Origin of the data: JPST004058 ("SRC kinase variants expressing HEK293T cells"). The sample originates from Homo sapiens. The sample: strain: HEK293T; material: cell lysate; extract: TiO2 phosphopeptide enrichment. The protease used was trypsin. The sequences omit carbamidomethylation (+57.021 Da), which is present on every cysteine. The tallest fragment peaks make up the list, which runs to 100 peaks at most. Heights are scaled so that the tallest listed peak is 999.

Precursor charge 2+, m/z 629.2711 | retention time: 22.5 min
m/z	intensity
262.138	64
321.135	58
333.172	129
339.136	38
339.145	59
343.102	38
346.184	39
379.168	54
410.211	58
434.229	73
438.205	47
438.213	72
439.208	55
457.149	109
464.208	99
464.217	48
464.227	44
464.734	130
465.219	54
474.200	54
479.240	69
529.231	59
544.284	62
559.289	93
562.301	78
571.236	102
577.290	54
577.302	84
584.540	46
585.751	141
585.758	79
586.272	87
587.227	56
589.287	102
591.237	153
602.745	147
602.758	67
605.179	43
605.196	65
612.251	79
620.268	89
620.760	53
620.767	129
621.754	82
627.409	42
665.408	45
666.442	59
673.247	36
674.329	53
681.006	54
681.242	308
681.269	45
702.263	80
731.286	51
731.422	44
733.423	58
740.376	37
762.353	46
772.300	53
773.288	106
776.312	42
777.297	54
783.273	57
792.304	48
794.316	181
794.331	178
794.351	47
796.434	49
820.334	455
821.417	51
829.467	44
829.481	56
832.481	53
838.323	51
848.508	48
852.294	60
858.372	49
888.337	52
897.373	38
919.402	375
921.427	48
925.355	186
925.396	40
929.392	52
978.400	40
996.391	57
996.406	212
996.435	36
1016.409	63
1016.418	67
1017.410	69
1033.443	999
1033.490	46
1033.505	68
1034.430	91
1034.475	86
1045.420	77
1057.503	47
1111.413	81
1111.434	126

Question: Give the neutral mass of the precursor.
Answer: 1256.528 Da = 2 × (m/z − 1.00728).

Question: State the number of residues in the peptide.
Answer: A total of 10 residues.

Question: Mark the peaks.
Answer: 1033.443 y8, 820.334 y6, 919.402 y7, 681.242 b5, 996.406 b8, 925.355 b7, 794.331 b6, 585.751 y9^2, 333.172 y3, 620.767 precursor-H2O^2+i, 1111.434 b9, 457.149 internal NVY[Phospho], 559.289 y5-H2O, 620.268 precursor-H2O^2, 577.302 y5, 438.213 b4, 1016.418 y8-NH3, 262.138 y2, 339.145 b3, 321.135 b3-H2O, 777.297 b6-NH3, 620.760 precursor-NH3^2, 464.217 y4, 776.312 b6-H2O, 978.400 b8-H2O, 897.373 a7

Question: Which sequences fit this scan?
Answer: SHNVY[Phospho]IMADK
Conf.: confident

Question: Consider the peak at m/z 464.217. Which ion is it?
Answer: m/z 464.217 is due to y4, that is, the last 4 residues (MADK), charge 1+.

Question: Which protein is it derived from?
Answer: Green fluorescent protein (GFP, P42212, Aequorea victoria), residues 147 to 156.

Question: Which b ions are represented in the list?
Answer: b3, b4, b5, b6, b7, b8 and b9.